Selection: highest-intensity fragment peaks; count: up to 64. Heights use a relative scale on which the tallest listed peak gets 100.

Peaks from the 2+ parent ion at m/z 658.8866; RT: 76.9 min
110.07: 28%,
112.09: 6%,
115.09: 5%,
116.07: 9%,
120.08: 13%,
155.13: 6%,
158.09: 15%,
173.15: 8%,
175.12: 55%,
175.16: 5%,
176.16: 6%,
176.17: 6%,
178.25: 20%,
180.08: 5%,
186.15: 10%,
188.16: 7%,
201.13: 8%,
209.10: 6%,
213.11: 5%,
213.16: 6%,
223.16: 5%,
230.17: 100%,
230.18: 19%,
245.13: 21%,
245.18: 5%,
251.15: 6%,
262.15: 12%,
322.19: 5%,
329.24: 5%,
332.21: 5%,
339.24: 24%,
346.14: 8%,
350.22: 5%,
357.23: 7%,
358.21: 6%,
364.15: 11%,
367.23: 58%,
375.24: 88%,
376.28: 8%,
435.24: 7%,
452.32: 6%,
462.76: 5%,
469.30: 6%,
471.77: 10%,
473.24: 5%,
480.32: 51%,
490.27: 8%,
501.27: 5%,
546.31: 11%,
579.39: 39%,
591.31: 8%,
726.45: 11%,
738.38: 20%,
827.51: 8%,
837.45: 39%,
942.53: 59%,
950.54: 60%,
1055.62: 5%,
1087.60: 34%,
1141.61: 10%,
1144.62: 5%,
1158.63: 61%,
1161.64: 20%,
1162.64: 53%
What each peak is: 175.12 y1 | 262.15 y2 | 375.24 y3 | 490.27 y4 | 591.31 y5 | 738.38 y6 | 837.45 y7 | 950.54 y8 | 367.23 b1 | 480.32 b2 | 579.39 b3 | 726.45 b4 | 827.51 b5 | 942.53 b6 | 471.77 b6(2+) | 1055.62 b7 | 158.09 y1-NH3 | 245.13 y2-NH3 | 357.23 y3-H2O | 358.21 y3-NH3 | 473.24 y4-NH3 | 462.76 b6-H2O(2+) | 339.24 a1 | 452.32 a2 | 201.13 int(IS) | 213.16 int(LV) | 346.14 int(FTD-H2O) | 364.15 int(FTD) | 110.07 imm. H | 112.09 imm. R-NH3 | 120.08 imm. F | 230.17 cleaved tag
Sequence: [+229.1629]-HLVFTDISR, probability 99%
Mods: a TMT 6/10/11-plex tag on the N-terminus
Elemental formula: C57[13C]4H98N15[15N]O16
Precursor error: +10.3 ppm
Matched intensity: 68%
Backbone bonds with an ion: 8 of 8
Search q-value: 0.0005
Protein: 1-(5-phosphoribosyl)-5-[(5-phosphoribosylamino)methylideneamino] imidazole-4-carboxamide isomerase (hisA, B8FP23)
Position in protein: 164-172
Measured neutral mass: 1315.759 Da

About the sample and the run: Source organism: Desulfitobacterium hafniense DCB-2. Recorded for this sample: strain: DCB-2; material: cells; extract: OFF-Gel peptide fraction; fraction: 09. Proteolysis: trypsin. The instrument in this experiment was Orbitrap Fusion Lumos; ions were fragmented by HCD.